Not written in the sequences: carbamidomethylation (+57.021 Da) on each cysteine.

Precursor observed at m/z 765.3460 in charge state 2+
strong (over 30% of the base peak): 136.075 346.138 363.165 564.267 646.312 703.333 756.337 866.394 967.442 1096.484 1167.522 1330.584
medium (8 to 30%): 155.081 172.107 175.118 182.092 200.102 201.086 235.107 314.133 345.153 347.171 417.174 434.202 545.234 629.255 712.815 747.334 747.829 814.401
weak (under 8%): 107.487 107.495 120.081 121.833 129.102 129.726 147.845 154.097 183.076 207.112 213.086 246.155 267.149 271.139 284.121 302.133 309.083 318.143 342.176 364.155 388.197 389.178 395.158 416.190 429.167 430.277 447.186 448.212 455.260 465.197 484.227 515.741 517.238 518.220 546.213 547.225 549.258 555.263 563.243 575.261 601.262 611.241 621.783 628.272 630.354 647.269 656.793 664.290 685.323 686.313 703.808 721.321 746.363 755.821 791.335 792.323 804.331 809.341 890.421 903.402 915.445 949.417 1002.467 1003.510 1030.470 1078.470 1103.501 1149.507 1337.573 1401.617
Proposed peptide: QAYAETYGPTTGDR
P(correct): 99%
Modifications: none | Monoisotopic mass: 1528.6794 Da | Precursor mass error: -1.3 ppm | Intensity explained: 75% | Bond coverage: 11 of 13 | Residues the ladder does not order: T11-D13
Peak assignments:
Y immonium	136.075
internal GP	155.081
a2	172.107
y1	175.118
b2-H2O	182.092
b2-NH3	183.076
b2	200.102
internal AE	201.086
internal AY-CO	207.112
internal AY	235.107
internal AET-H2O	284.121
internal AET	302.133
internal YGP	318.143
b3-H2O	345.153
b3-NH3	346.138
b3	363.165
b4-H2O	416.190
b4-NH3	417.174
b4	434.202
y4	448.212
internal YAET	465.197
y9^2+	484.227
b5-H2O	545.234
b5-NH3	546.213
y5	549.258
b5	563.243
y11-H2O^2+	575.261
y6	646.312
b6-NH3	647.269
y12-H2O^2+	656.793
b6	664.290
y7-H2O	685.323
y7-NH3	686.313
y7	703.333
precursor-H2O^2+	756.337
b7-H2O	809.341
y8	866.394
y9	967.442
y10-H2O	1078.470
y10	1096.484
y11-H2O	1149.507
y11	1167.522
y12	1330.584
y13	1401.617

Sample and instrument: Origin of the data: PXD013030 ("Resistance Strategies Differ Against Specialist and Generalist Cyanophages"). The protein sample was treated with trypsin for digestion. The peptide ions were fragmented by HCD; the mass spectrometer was Q Exactive.